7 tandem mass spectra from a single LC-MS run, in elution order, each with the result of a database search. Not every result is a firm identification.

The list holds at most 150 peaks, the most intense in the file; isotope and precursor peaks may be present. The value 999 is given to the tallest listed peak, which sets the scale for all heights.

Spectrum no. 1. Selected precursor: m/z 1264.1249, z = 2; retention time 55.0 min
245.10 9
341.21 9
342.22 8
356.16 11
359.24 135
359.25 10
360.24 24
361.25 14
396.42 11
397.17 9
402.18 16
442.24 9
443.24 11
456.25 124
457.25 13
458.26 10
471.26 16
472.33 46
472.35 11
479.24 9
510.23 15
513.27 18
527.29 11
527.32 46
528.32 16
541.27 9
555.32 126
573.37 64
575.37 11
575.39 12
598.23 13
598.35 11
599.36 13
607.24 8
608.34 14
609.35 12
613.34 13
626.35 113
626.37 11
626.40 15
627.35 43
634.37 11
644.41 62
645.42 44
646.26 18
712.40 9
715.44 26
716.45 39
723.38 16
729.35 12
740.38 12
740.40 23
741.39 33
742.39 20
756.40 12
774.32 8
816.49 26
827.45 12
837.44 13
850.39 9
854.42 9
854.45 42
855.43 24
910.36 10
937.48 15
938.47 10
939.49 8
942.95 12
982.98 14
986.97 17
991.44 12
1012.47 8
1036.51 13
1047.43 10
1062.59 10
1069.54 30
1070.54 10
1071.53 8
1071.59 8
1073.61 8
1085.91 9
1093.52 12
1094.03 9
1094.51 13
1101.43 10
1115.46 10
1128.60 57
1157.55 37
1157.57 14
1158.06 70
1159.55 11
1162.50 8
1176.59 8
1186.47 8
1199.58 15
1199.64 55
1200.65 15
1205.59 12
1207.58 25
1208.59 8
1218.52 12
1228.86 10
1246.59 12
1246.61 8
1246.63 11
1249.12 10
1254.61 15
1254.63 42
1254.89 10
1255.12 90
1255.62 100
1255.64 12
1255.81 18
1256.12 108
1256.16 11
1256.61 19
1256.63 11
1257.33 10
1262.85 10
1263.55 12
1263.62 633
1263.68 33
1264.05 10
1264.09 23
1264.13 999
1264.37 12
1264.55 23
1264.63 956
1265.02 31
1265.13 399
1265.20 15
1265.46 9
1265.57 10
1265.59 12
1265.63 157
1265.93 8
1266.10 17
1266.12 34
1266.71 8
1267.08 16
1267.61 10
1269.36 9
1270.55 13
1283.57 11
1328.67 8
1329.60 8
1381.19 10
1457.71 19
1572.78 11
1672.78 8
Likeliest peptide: LVQDVANNTN[-17.0265]EEAGDGTTAATILAR, probability 50% / anything else, probability 50%
Labelled peaks: 359.24 (y3) | 472.33 (y4) | 573.37 (y5) | 644.41 (y6) | 715.44 (y7) | 816.49 (y8) | 1572.78 (y16) | 986.97 (y20²⁺) | 1036.51 (y21²⁺) | 1158.06 (y23²⁺) | 1207.58 (y24²⁺) | 341.21 (b3) | 456.25 (b4) | 555.32 (b5) | 626.35 (b6) | 740.40 (b7) | 854.45 (b8) | 626.40 (y6-H2O) | 1071.59 (y11-H2O) | 1128.60 (y12-H2O) | 1199.64 (y13-H2O) | 1328.67 (y14-H2O) | 1457.71 (y15-H2O) | 942.95 (y19-NH3²⁺) | 608.34 (b6-H2O) | 723.38 (b7-NH3) | 937.48 (b9-H2O) | 938.47 (b9-NH3) | 527.32 (a5) | 712.40 (a7) | 1255.12 (precursor-H2O²⁺) | 1264.13 (precursor²⁺) | 442.24 (int. VQDV) | 360.24 (y3 13C) | 457.25 (b4 13C) | 528.32 (a5 13C) | 627.35 (b6 13C) | 645.42 (y6 13C) | 1255.62 (precursor-H2O²⁺ 13C) | 1256.12 (precursor-H2O²⁺ 13C2) | 1256.61 (precursor-H2O²⁺ 13C3) | 1256.63 (precursor-H2O²⁺ 13C3) | 1264.63 (precursor²⁺ 13C) | 1265.13 (precursor²⁺ 13C2)

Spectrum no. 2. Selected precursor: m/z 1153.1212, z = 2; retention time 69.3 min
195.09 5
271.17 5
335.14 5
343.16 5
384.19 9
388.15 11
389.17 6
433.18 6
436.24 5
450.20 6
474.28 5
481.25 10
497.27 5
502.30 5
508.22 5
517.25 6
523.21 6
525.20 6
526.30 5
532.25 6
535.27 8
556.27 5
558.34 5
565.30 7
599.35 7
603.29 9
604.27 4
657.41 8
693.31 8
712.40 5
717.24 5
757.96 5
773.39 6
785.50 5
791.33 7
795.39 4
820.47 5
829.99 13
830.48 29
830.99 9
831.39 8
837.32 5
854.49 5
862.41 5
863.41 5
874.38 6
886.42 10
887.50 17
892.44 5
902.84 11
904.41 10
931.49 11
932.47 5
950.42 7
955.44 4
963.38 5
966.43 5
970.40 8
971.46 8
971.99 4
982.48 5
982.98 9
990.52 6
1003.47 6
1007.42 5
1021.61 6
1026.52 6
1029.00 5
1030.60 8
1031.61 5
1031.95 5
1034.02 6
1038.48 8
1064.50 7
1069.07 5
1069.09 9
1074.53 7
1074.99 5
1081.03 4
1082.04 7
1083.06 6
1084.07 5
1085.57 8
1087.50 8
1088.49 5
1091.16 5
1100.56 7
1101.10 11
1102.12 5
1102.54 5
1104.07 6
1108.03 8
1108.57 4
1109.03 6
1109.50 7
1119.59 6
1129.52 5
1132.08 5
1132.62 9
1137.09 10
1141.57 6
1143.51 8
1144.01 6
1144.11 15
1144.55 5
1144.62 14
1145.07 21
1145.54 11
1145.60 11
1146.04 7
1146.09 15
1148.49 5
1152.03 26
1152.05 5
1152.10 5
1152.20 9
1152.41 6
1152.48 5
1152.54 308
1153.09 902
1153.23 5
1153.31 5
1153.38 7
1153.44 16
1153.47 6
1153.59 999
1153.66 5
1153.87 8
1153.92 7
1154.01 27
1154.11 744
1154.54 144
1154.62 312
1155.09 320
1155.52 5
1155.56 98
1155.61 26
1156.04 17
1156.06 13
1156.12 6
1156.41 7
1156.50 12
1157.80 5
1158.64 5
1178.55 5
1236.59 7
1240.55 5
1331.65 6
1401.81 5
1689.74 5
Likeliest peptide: AVTEMN[+0.9840]GSIVGSKPLYVALAQR, probability 55% / anything else, probability 45%
Labelled peaks: 558.34 (y5) | 657.41 (y6) | 820.47 (y7) | 1030.60 (y9) | 1401.81 (y13) | 757.96 (y14²⁺) | 829.99 (y16²⁺) | 887.50 (y17²⁺) | 532.25 (b5) | 791.33 (b8) | 904.41 (b9) | 1003.47 (b10) | 886.42 (b9-H2O) | 1129.52 (b12-H2O) | 1144.11 (precursor-H2O²⁺) | 1031.61 (y9 13C) | 1144.62 (precursor-H2O²⁺ 13C)

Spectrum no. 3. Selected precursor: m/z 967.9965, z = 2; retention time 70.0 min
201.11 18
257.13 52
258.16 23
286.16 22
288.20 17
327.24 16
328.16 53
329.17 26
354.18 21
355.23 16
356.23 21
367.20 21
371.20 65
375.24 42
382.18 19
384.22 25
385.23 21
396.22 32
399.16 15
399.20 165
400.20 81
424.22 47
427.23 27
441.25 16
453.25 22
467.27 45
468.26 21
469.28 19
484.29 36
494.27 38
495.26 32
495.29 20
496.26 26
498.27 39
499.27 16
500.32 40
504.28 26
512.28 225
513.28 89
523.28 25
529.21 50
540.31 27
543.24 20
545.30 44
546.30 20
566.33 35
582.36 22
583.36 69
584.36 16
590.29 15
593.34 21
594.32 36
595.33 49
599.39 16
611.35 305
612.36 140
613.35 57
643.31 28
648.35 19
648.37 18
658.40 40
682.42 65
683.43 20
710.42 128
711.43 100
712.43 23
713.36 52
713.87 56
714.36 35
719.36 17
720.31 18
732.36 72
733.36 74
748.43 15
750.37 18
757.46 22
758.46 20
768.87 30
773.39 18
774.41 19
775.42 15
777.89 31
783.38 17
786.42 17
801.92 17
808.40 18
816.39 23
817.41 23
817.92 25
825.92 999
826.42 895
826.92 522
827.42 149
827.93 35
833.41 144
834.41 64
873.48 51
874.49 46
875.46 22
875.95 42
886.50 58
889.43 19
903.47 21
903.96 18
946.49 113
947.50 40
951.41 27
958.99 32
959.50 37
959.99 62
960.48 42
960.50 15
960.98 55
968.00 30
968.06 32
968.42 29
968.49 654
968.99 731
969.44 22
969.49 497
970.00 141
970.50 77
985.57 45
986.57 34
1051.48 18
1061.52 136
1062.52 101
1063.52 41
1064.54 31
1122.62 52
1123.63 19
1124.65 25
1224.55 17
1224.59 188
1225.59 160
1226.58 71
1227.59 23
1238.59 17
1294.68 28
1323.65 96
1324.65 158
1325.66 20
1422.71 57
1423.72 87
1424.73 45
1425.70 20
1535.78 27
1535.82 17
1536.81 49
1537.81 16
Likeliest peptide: GAQAALVVYDITNS[+27.9949]ESLR, probability 50% / GAQAALVVYDIT[+27.9949]NSESLR, probability 40%
Labelled peaks (first sequence): 288.20 (y2) | 375.24 (y3) | 504.28 (y4) | 1324.65 (y11) | 1423.72 (y12) | 1536.81 (y13) | 903.96 (y16²⁺) | 257.13 (b3) | 328.16 (b4) | 399.20 (b5) | 512.28 (b6) | 611.35 (b7) | 710.42 (b8) | 873.48 (b9) | 816.39 (y7-H2O) | 382.18 (b5-NH3) | 494.27 (b6-H2O) | 495.26 (b6-NH3) | 593.34 (b7-H2O) | 594.32 (b7-NH3) | 371.20 (a5) | 484.29 (a6) | 583.36 (a7) | 682.42 (a8) | 958.99 (precursor-H2O²⁺) | 968.00 (precursor²⁺) | 355.23 (int. AALV) | 384.22 (int. QAAL) | 400.20 (b5 13C) | 584.36 (a7 13C) | 612.36 (b7 13C) | 683.43 (a8 13C) | 874.49 (b9 13C) | 1325.66 (y11 13C) | 1424.73 (y12 13C) | 1537.81 (y13 13C)

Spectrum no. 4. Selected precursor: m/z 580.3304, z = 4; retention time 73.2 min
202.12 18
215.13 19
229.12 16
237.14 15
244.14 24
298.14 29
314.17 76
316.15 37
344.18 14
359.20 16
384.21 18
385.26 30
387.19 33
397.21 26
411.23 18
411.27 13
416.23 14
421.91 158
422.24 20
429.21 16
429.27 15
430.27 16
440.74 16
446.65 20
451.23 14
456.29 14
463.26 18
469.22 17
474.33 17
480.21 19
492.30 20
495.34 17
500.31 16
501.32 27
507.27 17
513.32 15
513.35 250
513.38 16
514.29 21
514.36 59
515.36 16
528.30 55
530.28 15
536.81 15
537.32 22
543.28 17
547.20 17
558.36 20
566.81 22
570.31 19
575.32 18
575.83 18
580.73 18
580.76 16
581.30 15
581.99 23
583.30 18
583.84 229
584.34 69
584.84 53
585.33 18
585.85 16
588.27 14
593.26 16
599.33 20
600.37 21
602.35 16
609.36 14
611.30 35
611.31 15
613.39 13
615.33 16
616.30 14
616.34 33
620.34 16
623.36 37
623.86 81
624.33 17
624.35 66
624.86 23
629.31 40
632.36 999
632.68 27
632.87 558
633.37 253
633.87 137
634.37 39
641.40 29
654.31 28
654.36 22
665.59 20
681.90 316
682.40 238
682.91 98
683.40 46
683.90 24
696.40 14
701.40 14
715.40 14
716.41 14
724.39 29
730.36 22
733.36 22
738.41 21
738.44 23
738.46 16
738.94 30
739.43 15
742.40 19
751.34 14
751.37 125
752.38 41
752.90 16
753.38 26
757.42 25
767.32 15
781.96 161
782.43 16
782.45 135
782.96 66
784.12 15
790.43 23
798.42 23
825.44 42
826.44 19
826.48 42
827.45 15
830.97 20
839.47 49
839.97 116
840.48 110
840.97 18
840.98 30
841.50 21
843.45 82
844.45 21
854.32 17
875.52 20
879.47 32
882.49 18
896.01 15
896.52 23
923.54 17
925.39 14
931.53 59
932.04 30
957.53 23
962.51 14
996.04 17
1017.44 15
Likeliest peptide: no confident match

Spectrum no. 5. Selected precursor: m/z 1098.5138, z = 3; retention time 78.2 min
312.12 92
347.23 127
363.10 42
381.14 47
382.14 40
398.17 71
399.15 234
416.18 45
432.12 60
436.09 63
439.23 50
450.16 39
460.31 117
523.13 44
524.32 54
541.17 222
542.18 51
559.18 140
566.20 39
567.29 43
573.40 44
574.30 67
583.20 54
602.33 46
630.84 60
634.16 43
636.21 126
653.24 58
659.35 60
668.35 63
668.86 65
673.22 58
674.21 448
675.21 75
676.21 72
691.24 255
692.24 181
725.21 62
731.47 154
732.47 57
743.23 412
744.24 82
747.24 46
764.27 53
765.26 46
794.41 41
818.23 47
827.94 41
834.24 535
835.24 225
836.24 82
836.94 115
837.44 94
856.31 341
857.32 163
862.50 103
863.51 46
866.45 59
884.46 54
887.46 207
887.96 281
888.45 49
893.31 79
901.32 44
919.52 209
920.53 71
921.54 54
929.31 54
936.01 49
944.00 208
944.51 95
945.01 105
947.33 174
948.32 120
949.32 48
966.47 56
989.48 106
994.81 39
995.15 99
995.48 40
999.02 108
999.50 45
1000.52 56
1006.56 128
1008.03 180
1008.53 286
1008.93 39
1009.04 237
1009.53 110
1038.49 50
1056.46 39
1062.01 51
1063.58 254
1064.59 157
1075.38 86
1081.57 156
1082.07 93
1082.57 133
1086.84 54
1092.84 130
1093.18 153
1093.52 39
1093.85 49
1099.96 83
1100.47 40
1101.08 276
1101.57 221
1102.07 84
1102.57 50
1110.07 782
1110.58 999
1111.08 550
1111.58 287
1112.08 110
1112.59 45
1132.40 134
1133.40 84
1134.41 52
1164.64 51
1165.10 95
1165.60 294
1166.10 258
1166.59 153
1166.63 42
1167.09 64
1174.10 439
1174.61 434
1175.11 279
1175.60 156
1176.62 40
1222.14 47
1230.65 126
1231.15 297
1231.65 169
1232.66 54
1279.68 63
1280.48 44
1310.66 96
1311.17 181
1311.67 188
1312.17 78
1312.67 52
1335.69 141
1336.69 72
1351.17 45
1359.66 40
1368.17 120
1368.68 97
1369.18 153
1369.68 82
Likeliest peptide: [-18.0106]-EAESC[+57.0215]DC[+57.0215]LQGFQLTHSLGGGTGSGMGTLLISK, probability 75% / anything else, probability 25%
Labelled peaks: 347.23 (y3) | 460.31 (y4) | 573.40 (y5) | 731.47 (y7) | 862.50 (y8) | 919.52 (y9) | 1006.56 (y10) | 1063.58 (y11) | 1164.64 (y12) | 1335.69 (y15) | 668.35 (y15²⁺) | 836.94 (y18²⁺) | 887.46 (y19²⁺) | 944.00 (y20²⁺) | 1008.03 (y21²⁺) | 1081.57 (y22²⁺) | 1110.07 (y23²⁺) | 1174.10 (y24²⁺) | 1230.65 (y25²⁺) | 1310.66 (y26²⁺) | 1368.17 (y27²⁺) | 994.81 (y29³⁺) | 312.12 (b3) | 399.15 (b4) | 559.18 (b5) | 674.21 (b6) | 834.24 (b7) | 947.33 (b8) | 1075.38 (b9) | 1132.40 (b10) | 574.30 (y12-NH3²⁺) | 602.33 (y13-H2O²⁺) | 630.84 (y14-H2O²⁺) | 659.35 (y15-H2O²⁺) | 827.94 (y18-H2O²⁺) | 999.02 (y21-H2O²⁺) | 1101.08 (y23-H2O²⁺) | 1165.10 (y24-H2O²⁺) | 1165.60 (y24-NH3²⁺) | 1222.14 (y25-NH3²⁺) | 1359.66 (y27-NH3²⁺) | 381.14 (b4-H2O) | 541.17 (b5-H2O) | 929.31 (b8-H2O) | 1092.84 (precursor-NH3³⁺) | 363.10 (int. SC[+57.0215]D) | 436.09 (int. C[+57.0215]DC[+57.0215]) | 439.23 (int. LTHS) | 523.13 (int. SC[+57.0215]DC[+57.0215]) | 542.18 (b5-H2O 13C) | 668.86 (y15²⁺ 13C) | 675.21 (b6 13C) | 732.47 (y7 13C) | 835.24 (b7 13C) | 836.24 (b7 13C2) | 837.44 (y18²⁺ 13C) | 863.51 (y8 13C) | 887.96 (y19²⁺ 13C) | 888.45 (y19²⁺ 13C2) | 920.53 (y9 13C) | 921.54 (y9 13C2) | 944.51 (y20²⁺ 13C) | 945.01 (y20²⁺ 13C2) | 948.32 (b8 13C) | 949.32 (b8 13C2) | 995.15 (y29³⁺ 13C) | 995.48 (y29³⁺ 13C2) | 1008.53 (y21²⁺ 13C) | 1009.04 (y21²⁺ 13C2) | 1009.53 (y21²⁺ 13C3) | 1064.59 (y11 13C) | 1082.07 (y22²⁺ 13C) | 1082.57 (y22²⁺ 13C2) | 1093.18 (precursor-NH3³⁺ 13C) | 1093.52 (precursor-NH3³⁺ 13C2) | 1093.85 (precursor-NH3³⁺ 13C3) | 1101.57 (y23-H2O²⁺ 13C) | 1102.07 (y23-H2O²⁺ 13C2) | 1102.57 (y23-H2O²⁺ 13C3) | 1110.58 (y23²⁺ 13C) | 1111.08 (y23²⁺ 13C2) | 1111.58 (y23²⁺ 13C3) | 1133.40 (b10 13C) | 1134.41 (b10 13C2) | 1166.10 (y24-NH3²⁺ 13C) | 1166.59 (y24-NH3²⁺ 13C2) | 1167.09 (y24-NH3²⁺ 13C3) | 1174.61 (y24²⁺ 13C) | 1175.11 (y24²⁺ 13C2) | 1175.60 (y24²⁺ 13C3) | 1231.15 (y25²⁺ 13C) | 1231.65 (y25²⁺ 13C2) | 1311.17 (y26²⁺ 13C) | 1311.67 (y26²⁺ 13C2) | 1312.17 (y26²⁺ 13C3) | 1336.69 (y15 13C) | 1368.68 (y27²⁺ 13C) | 1369.18 (y27²⁺ 13C2) | 1369.68 (y27²⁺ 13C3)

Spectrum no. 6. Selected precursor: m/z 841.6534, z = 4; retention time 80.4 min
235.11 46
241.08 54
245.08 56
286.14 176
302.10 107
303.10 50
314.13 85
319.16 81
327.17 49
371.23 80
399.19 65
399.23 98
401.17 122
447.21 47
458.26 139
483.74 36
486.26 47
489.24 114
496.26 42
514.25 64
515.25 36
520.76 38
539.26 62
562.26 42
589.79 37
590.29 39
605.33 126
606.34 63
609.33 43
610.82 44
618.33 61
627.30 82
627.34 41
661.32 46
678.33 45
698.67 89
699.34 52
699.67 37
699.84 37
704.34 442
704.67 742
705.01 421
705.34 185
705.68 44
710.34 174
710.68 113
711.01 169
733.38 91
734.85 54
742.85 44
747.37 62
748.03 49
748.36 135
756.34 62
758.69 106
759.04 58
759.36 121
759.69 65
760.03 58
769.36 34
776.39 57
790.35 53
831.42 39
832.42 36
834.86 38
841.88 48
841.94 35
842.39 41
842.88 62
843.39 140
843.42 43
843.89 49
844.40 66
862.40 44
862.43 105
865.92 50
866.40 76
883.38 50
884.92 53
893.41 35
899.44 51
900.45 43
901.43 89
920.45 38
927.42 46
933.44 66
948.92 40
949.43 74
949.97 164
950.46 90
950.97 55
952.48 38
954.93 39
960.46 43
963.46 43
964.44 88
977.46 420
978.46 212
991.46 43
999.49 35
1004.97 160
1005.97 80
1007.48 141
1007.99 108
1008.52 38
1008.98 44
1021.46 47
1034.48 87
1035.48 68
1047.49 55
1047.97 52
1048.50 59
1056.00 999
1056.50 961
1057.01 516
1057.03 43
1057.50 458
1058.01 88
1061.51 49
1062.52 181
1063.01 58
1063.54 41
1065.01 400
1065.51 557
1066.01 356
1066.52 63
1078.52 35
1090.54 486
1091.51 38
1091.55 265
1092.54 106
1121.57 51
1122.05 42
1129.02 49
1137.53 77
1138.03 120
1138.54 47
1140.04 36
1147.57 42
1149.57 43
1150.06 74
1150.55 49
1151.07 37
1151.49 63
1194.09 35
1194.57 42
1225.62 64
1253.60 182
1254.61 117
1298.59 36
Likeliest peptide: KSELFQEDLYPDTLAEEHAITADEWIDGK, probability 75% / anything else, probability 25%
Labelled peaks: 319.16 (y3) | 618.33 (y5) | 747.37 (y6) | 862.40 (y7) | 933.44 (y8) | 1034.48 (y9) | 1147.57 (y10) | 678.33 (y12²⁺) | 742.85 (y13²⁺) | 562.26 (y15³⁺) | 899.44 (y16²⁺) | 949.97 (y17²⁺) | 1007.48 (y18²⁺) | 1056.00 (y19²⁺) | 704.34 (y19³⁺) | 1137.53 (y20²⁺) | 758.69 (y20³⁺) | 1194.09 (y21²⁺) | 458.26 (b4) | 605.33 (b5) | 733.38 (b6) | 862.43 (b7) | 977.46 (b8) | 489.24 (b8²⁺) | 1090.54 (b9) | 1253.60 (b10) | 627.30 (b10²⁺) | 1004.97 (b17²⁺) | 1047.49 (y19-NH3²⁺) | 1129.02 (y20-NH3²⁺) | 327.17 (b3-H2O) | 1065.01 (b18-NH3²⁺) | 1225.62 (a10) | 245.08 (int. ED) | 286.14 (int. IDG) | 314.13 (int. PDT) | 606.34 (b5 13C) | 704.67 (y19³⁺ 13C) | 705.01 (y19³⁺ 13C2) | 705.34 (y19³⁺ 13C3) | 950.46 (y17²⁺ 13C) | 950.97 (y17²⁺ 13C2) | 978.46 (b8 13C) | 1035.48 (y9 13C) | 1056.50 (y19²⁺ 13C) | 1057.01 (y19²⁺ 13C2) | 1057.50 (y19²⁺ 13C3) | 1065.51 (b18-NH3²⁺ 13C) | 1066.01 (b18-NH3²⁺ 13C2) | 1066.52 (b18-NH3²⁺ 13C3) | 1091.55 (b9 13C) | 1092.54 (b9 13C2) | 1138.03 (y20²⁺ 13C) | 1254.61 (b10 13C)

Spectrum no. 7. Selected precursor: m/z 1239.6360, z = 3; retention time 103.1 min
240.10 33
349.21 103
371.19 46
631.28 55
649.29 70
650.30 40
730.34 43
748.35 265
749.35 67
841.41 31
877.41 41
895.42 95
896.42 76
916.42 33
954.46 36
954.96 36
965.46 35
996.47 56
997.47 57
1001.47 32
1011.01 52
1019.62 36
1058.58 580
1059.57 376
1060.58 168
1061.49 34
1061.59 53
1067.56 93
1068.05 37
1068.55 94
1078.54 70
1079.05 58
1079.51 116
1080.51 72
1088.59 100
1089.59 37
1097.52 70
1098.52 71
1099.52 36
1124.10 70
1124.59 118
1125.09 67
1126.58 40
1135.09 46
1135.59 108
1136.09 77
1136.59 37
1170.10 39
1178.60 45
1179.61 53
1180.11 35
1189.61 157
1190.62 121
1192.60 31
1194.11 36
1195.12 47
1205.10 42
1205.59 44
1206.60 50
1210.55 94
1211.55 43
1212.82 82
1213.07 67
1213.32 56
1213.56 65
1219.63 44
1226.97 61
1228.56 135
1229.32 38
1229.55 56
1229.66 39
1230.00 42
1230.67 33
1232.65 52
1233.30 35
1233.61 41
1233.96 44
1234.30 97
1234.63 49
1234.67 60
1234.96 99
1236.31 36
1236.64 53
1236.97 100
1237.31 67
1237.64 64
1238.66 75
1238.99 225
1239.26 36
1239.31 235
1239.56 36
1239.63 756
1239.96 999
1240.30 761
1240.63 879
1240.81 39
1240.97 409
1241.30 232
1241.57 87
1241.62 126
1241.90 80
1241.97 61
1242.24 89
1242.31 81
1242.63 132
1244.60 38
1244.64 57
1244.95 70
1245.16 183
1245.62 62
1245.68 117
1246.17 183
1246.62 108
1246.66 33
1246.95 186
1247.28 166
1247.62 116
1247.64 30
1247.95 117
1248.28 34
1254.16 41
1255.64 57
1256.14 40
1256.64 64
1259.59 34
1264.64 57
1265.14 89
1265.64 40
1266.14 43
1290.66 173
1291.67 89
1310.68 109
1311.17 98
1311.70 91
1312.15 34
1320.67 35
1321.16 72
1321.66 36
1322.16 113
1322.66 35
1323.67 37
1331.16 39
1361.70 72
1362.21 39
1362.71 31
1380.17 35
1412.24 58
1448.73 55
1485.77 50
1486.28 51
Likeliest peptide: EQIYDVFTTMP[+15.9949]QSIQVILLSATMPSDVLEVTTK via the M+3 peak, probability 80% / anything else, probability 20%
Labelled peaks: 349.21 (y3) | 1088.59 (y10) | 1219.63 (y11) | 1320.67 (y12) | 371.19 (b3) | 649.29 (b5) | 748.35 (b6) | 895.42 (b7) | 996.47 (b8) | 1097.52 (b9) | 1228.56 (b10) | 1234.67 (y23-H2O²⁺) | 240.10 (b2-H2O) | 631.28 (b5-H2O) | 730.34 (b6-H2O) | 877.41 (b7-H2O) | 1079.51 (b9-H2O) | 1210.55 (b10-H2O) | 1232.65 (precursor-H2O³⁺) | 650.30 (b5 13C) | 749.35 (b6 13C) | 896.42 (b7 13C) | 997.47 (b8 13C) | 1080.51 (b9-H2O 13C) | 1089.59 (y10 13C) | 1098.52 (b9 13C) | 1099.52 (b9 13C2) | 1211.55 (b10-H2O 13C) | 1321.66 (y12 13C) | 1322.66 (y12 13C2) | 1323.67 (y12 13C3)

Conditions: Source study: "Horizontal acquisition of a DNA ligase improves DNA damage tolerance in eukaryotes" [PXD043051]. This sample is of Adineta vaga origin. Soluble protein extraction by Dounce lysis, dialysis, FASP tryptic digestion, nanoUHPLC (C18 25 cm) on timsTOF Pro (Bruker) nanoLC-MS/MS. Sample details: material: whole animal soluble protein extract. Protein digestion was performed with trypsin. The data come from timsTOF Pro.